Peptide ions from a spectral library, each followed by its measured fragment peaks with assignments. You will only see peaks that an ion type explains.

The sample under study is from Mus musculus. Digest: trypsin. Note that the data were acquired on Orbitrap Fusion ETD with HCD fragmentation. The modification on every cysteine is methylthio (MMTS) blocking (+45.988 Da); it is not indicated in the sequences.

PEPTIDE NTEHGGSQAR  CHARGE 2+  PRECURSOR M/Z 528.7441
picco 158.09: 0.039 y(1)-17
picco 175.12: 0.151 y(1)
picco 188.10: 0.082 a(2)
picco 198.09: 0.092 b(2)-18
picco 216.10: 0.143 b(2)
picco 249.10: 0.056 internal EH-18
picco 267.11: 0.063 internal EH
picco 327.13: 0.047 b(3)-18
picco 356.68: 0.419 y(7)(2+)
picco 412.20: 0.085 y(8)-18(2+)
picco 421.20: 0.047 y(8)(2+)
picco 454.21: 0.042 a(4)
picco 461.25: 0.034 y(4)
picco 471.72: 0.062 y(9)(2+)
picco 482.20: 0.036 b(4)
picco 518.27: 0.171 y(5)
picco 519.74: 0.062 parent-18(2+)
picco 520.24: 0.230 parent-17(2+)
picco 575.29: 1.000 y(6)
picco 695.32: 0.035 y(7)-17
picco 712.35: 0.558 y(7)
picco 823.38: 0.036 y(8)-18
picco 841.39: 0.220 y(8)
Assignment confidence: confident

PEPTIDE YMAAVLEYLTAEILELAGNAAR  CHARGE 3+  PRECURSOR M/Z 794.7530
picco 136.08: 0.221 immonium Y
picco 157.13: 0.105 internal LA-28
picco 175.12: 0.244 y(1)
picco 185.13: 0.210 internal LA
picco 215.14: 0.179 internal LT
picco 243.13: 0.296 internal LE
picco 267.12: 0.143 a(2)
picco 295.11: 0.134 b(2)
picco 302.13: 0.096 internal TAE
picco 415.22: 0.093 internal LTAE
picco 431.24: 0.117 y(4)
picco 437.18: 0.099 b(4)
picco 488.26: 1.000 y(5)
picco 559.30: 0.954 y(6)
picco 672.38: 0.660 y(7)
picco 778.38: 0.128 b(7)
picco 801.42: 0.937 y(8)
picco 914.50: 0.666 y(9)
picco 1027.59: 0.224 y(10)
picco 1156.62: 0.152 y(11)
picco 1157.63: 0.183 y(11)+i
picco 1227.65: 0.112 y(12)
picco 1228.65: 0.147 y(12)+i
picco 1328.72: 0.140 y(13)
Assignment confidence: confident

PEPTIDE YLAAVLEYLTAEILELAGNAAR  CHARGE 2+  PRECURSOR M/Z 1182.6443
picco 136.08: 0.187 immonium Y
picco 175.12: 0.212 y(1)
picco 242.15: 0.170 internal AAV
picco 249.16: 0.139 a(2)
picco 277.15: 0.292 b(2)
picco 348.19: 0.347 b(3)
picco 355.23: 0.146 internal LAAV
picco 419.23: 0.375 b(4)
picco 488.26: 0.331 y(5)
picco 490.30: 0.133 a(5)
picco 518.30: 0.239 b(5)
picco 559.30: 0.224 y(6)
picco 631.39: 0.117 b(6)
picco 672.38: 0.360 y(7)
picco 760.43: 0.244 b(7)
picco 801.42: 0.437 y(8)
picco 914.51: 0.518 y(9)
picco 923.49: 0.223 b(8)
picco 1027.59: 0.406 y(10)
picco 1156.63: 0.571 y(11)
picco 1227.67: 0.756 y(12)
picco 1328.72: 1.000 y(13)
picco 1441.81: 0.623 y(14)
picco 1604.87: 0.530 y(15)
picco 1733.91: 0.408 y(16)
picco 1847.00: 0.417 y(17)
Assignment confidence: confident

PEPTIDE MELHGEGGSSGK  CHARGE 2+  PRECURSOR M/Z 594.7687
picco 129.10: 0.250 y(1)-18
picco 130.09: 0.102 y(1)-17
picco 147.11: 0.146 y(1)
picco 186.12: 0.089 y(2)-18
picco 204.13: 0.152 y(2)
picco 223.16: 0.063 internal LH-28
picco 233.10: 0.218 a(2)
picco 251.15: 0.126 internal LH
picco 261.09: 0.432 b(2)
picco 291.17: 0.125 y(3)
picco 408.19: 0.655 y(9)(2+)
picco 464.73: 0.157 y(10)(2+)
picco 483.24: 0.127 a(4)
picco 492.24: 0.207 y(6)
picco 511.23: 0.121 b(4)
picco 520.25: 0.067 y(11)-18(2+)
picco 585.77: 0.066 parent-18(2+)
picco 621.28: 0.122 y(7)
picco 660.30: 0.079 y(8)-18
picco 678.31: 1.000 y(8)
picco 797.36: 0.079 y(9)-18
picco 815.37: 0.635 y(9)
picco 928.45: 0.131 y(10)
Assignment confidence: confident

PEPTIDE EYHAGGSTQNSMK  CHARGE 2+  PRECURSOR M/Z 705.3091
picco 129.10: 0.270 y(1)-18
picco 130.09: 0.171 y(1)-17
picco 147.11: 0.286 y(1)
picco 209.10: 0.220 internal HA
picco 265.12: 0.085 a(2)
picco 278.15: 0.116 y(2)
picco 365.19: 0.100 y(3)
picco 412.17: 0.390 b(3)-18
picco 430.18: 0.611 b(3)
picco 462.21: 0.079 y(4)-17
picco 479.23: 0.180 y(4)
picco 501.22: 0.134 b(4)
picco 550.76: 0.081 y(11)-17(2+)
picco 559.26: 0.665 y(11)(2+)
picco 696.31: 0.329 parent-18(2+)
picco 852.40: 0.116 y(8)
picco 909.42: 1.000 y(9)
picco 962.45: 0.109 y(10)-18
picco 980.46: 0.946 y(10)
picco 1117.51: 0.102 y(11)
Assignment confidence: confident